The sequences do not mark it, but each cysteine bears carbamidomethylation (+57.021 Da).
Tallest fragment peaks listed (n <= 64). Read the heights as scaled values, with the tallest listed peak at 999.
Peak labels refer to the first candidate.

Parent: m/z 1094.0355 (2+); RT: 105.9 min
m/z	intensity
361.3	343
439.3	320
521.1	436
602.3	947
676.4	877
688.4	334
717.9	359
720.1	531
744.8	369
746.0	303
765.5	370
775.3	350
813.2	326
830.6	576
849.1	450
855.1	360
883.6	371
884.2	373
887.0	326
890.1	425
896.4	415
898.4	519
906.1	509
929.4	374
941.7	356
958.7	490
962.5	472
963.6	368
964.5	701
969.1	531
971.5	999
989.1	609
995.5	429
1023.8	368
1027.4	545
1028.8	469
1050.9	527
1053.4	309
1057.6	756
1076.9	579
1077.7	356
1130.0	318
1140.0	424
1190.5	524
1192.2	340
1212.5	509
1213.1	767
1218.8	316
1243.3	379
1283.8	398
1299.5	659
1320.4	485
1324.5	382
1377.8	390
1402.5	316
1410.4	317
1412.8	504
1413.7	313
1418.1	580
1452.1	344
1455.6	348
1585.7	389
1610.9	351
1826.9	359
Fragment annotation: 361.3: y3 | 602.3: y6 | 676.4: b6 | 765.5: y7 | 775.3: b7 | 896.4: y8 | 898.4: y18^2 | 1190.5: b12 | 1212.5: y12 | 1299.5: y13 | 1412.8: y14 | 1413.7: y14+i | 1585.7: b15 | 1610.9: y16 | 1826.9: b18
Proposed peptides:
1. DLYANVVLSGGTTMYAGIADR (high, 99%)
Mass error: -5.2 ppm | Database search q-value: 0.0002 | Measured neutral mass: 2186.056 Da | Order taken from the database: D1-Y3, A4-N5, G10-T12, A16-I18, A19-R21

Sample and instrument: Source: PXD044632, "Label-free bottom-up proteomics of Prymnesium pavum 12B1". Species sampled: Prymnesium parvum. The sample: strain: 12B1; material: lyophilized cell pellet; extract: tryptic peptides (urea/SDS lysate). Enzyme: trypsin. Peptides were fragmented with CID and the spectra were recorded on Orbitrap Fusion. Expect fragment mass errors of up to 0.5 m/z.